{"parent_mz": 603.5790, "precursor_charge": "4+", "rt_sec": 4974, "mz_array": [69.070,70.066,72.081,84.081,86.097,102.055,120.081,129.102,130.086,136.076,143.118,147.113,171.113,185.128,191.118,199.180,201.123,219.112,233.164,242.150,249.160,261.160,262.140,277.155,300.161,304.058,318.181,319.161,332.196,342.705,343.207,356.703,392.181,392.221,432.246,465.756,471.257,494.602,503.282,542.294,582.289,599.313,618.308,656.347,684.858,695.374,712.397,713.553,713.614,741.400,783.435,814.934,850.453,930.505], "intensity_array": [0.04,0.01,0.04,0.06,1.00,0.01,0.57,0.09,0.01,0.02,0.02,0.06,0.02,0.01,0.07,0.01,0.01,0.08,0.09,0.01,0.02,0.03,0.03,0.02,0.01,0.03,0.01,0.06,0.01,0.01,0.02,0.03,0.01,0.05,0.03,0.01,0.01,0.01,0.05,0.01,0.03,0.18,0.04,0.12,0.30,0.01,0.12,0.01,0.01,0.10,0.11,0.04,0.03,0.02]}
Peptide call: KVENAGIAFIGPRPETIDALGDK (99%)
Modifications: none; Share of listed intensity explained: 95%; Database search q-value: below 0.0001; From protein: Pyruvate carboxylase (CNAG_05907, J9VP17); Residues: 147-169; Taxon: Cryptococcus neoformans; Observed mass: 2410.287 Da; Stretches of unproven order: K1-N4, P12-I17
Marked peaks:
m/z 70.07: Imm-P
m/z 72.08: Imm-V
m/z 84.08: Imm-K-NH3
m/z 86.10: Imm-L/I
m/z 102.06: Imm-E
m/z 120.08: Imm-F
m/z 129.10: y_1-H2O
m/z 130.09: y_1-NH3
m/z 143.12: internal-GI-CO
m/z 147.11: y_1
m/z 171.11: internal-GI
m/z 185.13: internal-IA
m/z 191.12: internal-AF-CO
m/z 219.11: internal-AF
m/z 233.16: internal-FI-CO
m/z 242.15: internal-AGI
m/z 261.16: internal-FI
m/z 262.14: y_2
m/z 300.16: b_6++
m/z 318.18: internal-FIG
m/z 319.16: y_3
m/z 332.20: internal-IAF
m/z 356.70: b_7++
m/z 392.22: b_8++
m/z 432.25: y_4
m/z 465.76: b_9++
m/z 471.26: b_4
m/z 494.60: y_14+++
m/z 503.28: y_5
m/z 542.29: b_5
m/z 582.29: b_6-NH3
m/z 599.31: b_6
m/z 618.31: y_6
m/z 656.35: y_12++
m/z 684.86: y_13++
m/z 695.37: b_7-NH3
m/z 712.40: b_7
m/z 741.40: y_14++
m/z 783.44: b_8
m/z 814.93: y_15++
m/z 850.45: y_16++
m/z 930.51: b_9

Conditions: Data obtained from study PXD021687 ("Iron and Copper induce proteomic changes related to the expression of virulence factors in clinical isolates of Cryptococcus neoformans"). The sample analysed here came from Cryptococcus neoformans VNI. Experimental condition: strain: clinical isolate 2807 (VNI); material: cytoplasmic protein extract of yeast cells; medium: minimal medium. Digestion was done with trypsin. Run on Q Exactive HF.